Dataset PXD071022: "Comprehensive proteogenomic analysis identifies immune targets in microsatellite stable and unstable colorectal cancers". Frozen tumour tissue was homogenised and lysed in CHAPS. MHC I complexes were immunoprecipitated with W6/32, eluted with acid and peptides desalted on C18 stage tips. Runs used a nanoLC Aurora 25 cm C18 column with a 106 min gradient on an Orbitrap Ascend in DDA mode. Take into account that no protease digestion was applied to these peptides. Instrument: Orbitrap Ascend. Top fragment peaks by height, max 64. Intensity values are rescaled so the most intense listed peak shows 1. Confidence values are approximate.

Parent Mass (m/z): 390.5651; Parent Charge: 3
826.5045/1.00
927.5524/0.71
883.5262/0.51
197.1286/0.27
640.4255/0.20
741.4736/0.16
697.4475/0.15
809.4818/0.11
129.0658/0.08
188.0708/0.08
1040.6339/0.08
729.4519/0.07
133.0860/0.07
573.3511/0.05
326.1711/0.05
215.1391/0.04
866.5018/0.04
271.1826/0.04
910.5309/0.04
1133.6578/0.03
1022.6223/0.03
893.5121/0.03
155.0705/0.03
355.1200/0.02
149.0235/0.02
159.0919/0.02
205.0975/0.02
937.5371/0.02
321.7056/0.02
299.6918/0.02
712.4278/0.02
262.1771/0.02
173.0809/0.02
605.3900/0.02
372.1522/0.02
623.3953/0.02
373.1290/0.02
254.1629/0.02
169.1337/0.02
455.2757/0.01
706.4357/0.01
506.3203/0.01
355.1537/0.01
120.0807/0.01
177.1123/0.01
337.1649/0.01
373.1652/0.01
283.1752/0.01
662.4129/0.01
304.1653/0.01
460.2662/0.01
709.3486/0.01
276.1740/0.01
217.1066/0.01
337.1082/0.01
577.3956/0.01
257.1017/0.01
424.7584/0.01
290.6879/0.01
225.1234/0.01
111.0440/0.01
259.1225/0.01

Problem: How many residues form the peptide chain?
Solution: 9 amino acid residues.

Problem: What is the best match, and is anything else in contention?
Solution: EITPRIRVW (confident, 99%)

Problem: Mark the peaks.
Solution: 826.5045 [y6]; 927.5524 [y7]; 809.4818 [y6-17]; 1040.6339 [y8]; 729.4519 [y5]; 573.3511 [y4]; 326.1711 [b3-18]; 215.1391 [a2]; 910.5309 [y7-17]; 1022.6223 [y8-18]; 159.0919 [Imm-W]; 205.0975 [y1]; 712.4278 [y5-17]; 254.1629 [int. PR]; 455.2757 [y7-18^2]; 304.1653 [y2]; 460.2662 [y3]; 276.1740 [y6^3]; 424.7584 [b7-18^2]; 225.1234 [b2-18]